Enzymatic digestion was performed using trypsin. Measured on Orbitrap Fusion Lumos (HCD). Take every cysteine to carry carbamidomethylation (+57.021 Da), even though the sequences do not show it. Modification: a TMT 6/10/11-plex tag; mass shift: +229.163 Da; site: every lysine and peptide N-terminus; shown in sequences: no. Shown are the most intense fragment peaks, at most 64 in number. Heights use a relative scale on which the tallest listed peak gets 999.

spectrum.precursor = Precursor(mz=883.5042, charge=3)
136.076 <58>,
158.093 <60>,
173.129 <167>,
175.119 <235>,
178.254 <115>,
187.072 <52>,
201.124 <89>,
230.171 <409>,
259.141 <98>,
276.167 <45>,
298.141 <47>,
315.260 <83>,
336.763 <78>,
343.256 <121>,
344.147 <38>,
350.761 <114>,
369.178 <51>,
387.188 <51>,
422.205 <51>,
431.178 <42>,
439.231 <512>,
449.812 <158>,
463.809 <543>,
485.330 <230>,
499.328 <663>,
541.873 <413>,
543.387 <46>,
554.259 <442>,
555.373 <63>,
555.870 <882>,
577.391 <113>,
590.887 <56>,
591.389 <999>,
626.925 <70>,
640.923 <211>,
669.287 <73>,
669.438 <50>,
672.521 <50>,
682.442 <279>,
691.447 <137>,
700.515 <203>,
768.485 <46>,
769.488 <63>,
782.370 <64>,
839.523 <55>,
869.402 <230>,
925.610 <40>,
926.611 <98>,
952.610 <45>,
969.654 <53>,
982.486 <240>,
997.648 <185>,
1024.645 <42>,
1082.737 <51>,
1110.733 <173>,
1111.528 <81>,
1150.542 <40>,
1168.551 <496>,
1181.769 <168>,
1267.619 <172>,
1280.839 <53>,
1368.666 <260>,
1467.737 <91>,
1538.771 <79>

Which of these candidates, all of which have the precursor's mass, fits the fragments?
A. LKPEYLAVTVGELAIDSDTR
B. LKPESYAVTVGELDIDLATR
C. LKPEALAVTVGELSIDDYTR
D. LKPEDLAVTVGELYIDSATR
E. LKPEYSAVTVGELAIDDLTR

C, that is, LKPEALAVTVGELSIDDYTR.

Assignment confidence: 99%
Marked peaks: 175.119 (y1) | 276.167 (y2) | 439.231 (y3) | 554.259 (y4) | 669.287 (y5) | 782.370 (y6) | 869.402 (y7) | 982.486 (y8) | 1111.528 (y9) | 1168.551 (y10) | 1267.619 (y11) | 1368.666 (y12) | 1467.737 (y13) | 1538.771 (y14) | 343.256 (b1) | 700.515 (b2) | 350.761 (b2(2+)) | 926.611 (b4) | 463.809 (b4(2+)) | 997.648 (b5) | 499.328 (b5(2+)) | 1110.733 (b6) | 555.870 (b6(2+)) | 1181.769 (b7) | 591.389 (b7(2+)) | 1280.839 (b8) | 640.923 (b8(2+)) | 691.447 (b9(2+)) | 769.488 (b11(2+)) | 158.093 (y1-NH3) | 259.141 (y2-NH3) | 422.205 (y3-NH3) | 1150.542 (y10-H2O) | 682.442 (b9-H2O(2+)) | 315.260 (a1) | 672.521 (a2) | 969.654 (a5) | 1082.737 (a6) | 173.129 (internal-VT-CO) | 187.072 (internal-GE) | 201.124 (internal-VT) | 298.141 (internal-PEA) | 344.147 (internal-IDD) | 387.188 (internal-TVGE) | 431.178 (internal-SIDD) | 136.076 (immonium Y) | 230.171 (intact tag)